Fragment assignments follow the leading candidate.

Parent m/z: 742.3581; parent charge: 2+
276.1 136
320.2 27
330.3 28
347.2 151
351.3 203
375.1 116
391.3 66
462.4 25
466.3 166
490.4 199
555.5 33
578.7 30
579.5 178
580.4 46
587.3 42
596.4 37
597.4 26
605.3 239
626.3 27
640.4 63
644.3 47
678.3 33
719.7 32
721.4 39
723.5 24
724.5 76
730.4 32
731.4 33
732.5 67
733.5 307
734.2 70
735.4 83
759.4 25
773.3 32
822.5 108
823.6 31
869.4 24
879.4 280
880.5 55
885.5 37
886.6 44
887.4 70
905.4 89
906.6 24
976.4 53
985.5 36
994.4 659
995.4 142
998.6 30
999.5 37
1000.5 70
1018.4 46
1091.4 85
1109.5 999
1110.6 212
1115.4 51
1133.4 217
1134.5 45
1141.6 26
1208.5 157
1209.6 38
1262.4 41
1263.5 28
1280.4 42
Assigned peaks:
y3	351.3
y4	466.3
y5	579.5
y6	678.3
y7	735.4
y8	822.5
y9	879.4
y10	994.4
y11	1109.5
y12	1208.5
y13(2+)	640.4
b3	276.1
b4	375.1
b5	490.4
b6	605.3
b10	905.4
b11	1018.4
b12	1133.4
y10-H2O	976.4
y11-H2O	1091.4
b6-H2O	587.3
b7-H2O	644.3
b8-H2O	731.4
b10-H2O	887.4
b11-H2O	1000.5
b12-H2O	1115.4
a4	347.2
a8	721.4
prec-H2O(2+)	733.5
y5 isotope	580.4
y8 isotope	823.6
y9 isotope	880.5
y10 isotope	995.4
y11 isotope	1110.6
b12 isotope	1134.5
y12 isotope	1209.6
First choice: FGAVDN[+0.9840]GSGVLDFGK 99%
Molecular formula: C66H98N16O23 | Matched intensity: 84% | Bond coverage: 11 of 14 | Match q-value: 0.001 | Order taken from the database: F1-G2, F13-K15

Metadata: Species listed for the study: Bathymodiolus thermophilus and Bathymodiolus azoricus. Conditions of this sample: material: gill tissue. Peptides were generated by digestion with trypsin. MS2 resolution: low (0.5 m/z tolerance).